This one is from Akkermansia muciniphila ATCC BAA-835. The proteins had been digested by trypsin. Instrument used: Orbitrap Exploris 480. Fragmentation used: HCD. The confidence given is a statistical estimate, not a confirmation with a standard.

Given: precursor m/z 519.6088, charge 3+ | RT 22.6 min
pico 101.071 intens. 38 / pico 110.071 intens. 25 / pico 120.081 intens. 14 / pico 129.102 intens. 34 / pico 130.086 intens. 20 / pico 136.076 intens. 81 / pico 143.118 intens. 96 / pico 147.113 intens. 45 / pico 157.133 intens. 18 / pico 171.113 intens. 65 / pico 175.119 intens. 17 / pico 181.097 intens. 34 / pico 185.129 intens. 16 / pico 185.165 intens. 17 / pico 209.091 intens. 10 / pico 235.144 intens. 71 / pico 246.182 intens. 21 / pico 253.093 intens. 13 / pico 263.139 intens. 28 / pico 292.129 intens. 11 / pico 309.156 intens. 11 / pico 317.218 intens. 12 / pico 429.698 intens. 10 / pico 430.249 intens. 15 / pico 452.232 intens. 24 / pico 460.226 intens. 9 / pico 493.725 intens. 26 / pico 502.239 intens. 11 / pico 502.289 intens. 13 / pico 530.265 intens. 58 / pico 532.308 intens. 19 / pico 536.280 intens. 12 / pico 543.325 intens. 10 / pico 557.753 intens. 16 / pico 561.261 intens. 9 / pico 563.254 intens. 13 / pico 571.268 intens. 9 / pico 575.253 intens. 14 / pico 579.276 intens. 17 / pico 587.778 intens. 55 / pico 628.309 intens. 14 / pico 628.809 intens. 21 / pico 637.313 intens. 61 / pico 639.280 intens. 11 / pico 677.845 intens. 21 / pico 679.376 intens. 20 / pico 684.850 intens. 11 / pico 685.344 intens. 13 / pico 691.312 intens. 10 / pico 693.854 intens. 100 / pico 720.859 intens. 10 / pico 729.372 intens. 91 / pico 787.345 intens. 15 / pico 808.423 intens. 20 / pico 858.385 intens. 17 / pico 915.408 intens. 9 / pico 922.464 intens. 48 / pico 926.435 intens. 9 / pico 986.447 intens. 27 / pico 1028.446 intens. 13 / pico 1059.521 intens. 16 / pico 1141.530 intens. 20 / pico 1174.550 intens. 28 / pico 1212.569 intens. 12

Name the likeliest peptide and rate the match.
VALVDHNEFSQAVK
Match probability: 99%

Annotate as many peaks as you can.
101.07 = imm(Q), 110.07 = imm(H), 120.08 = imm(F), 129.10 = y(1)-H2O, 130.09 = y(1)-NH3, 143.12 = a(2), 147.11 = y(1), 157.13 = int AL-CO, 171.11 = b(2), 185.13 = int AL, 246.18 = y(2), 253.09 = int DH, 317.22 = y(3), 530.27 = y(9)²⁺, 532.31 = y(5), 587.78 = y(10)²⁺, 628.31 = y(11)-H2O²⁺, 628.81 = y(11)-H2O²⁺ 13C, 637.31 = y(11)²⁺, 679.38 = y(6), 684.85 = y(12)-H2O²⁺, 685.34 = y(12)-NH3²⁺, 693.85 = y(12)²⁺, 720.86 = y(13)-NH3²⁺, 729.37 = y(13)²⁺, 808.42 = y(7), 922.46 = y(8), 1059.52 = y(9), 1174.55 = y(10)